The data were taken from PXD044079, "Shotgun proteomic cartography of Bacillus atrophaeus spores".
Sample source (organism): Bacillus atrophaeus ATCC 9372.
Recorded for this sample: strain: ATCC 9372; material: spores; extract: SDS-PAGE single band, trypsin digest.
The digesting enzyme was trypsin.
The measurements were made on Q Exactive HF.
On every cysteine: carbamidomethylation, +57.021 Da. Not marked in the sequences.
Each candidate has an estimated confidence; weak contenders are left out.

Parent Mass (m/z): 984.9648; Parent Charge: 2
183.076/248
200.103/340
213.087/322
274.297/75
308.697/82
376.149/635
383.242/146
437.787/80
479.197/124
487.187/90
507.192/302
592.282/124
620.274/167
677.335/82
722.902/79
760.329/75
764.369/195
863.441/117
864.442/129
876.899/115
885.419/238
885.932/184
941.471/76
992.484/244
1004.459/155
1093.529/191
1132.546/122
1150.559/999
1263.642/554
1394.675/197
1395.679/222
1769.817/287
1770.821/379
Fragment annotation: y3 = 383.242, y5 = 677.335, y6 = 764.369, y7 = 863.441, y8 = 992.484, y9 = 1093.529, y10 = 1150.559, y11 = 1263.642, y12 = 1394.675, y15 = 1769.817, y15++ = 885.419, b2 = 200.103, y10-H2O = 1132.546, y15-NH3++ = 876.899, b2-NH3 = 183.076, int(PD) = 213.087, int(PDY) = 376.149, int(PDYM) = 507.192, int(PDYML) = 620.274, y7 isotope = 864.442, y12 isotope = 1395.679, y15 isotope = 1770.821
Possible identities:
* AQPDYMLGTEVSMYHVK: 99%
Modifications: none; Formula: C87H133N21O27S2; Theoretical neutral mass: 1967.9121 Da; Precursor error: +1.5 ppm; Protein match: Monooxygenase (BATR1942_01160, A0ABN3Z619); Species: Bacillus atrophaeus; Observed mass: 1967.915 Da; Order not fixed by the main ion series: A1-Q2, P3-Y5, M13-Y14, H15-K17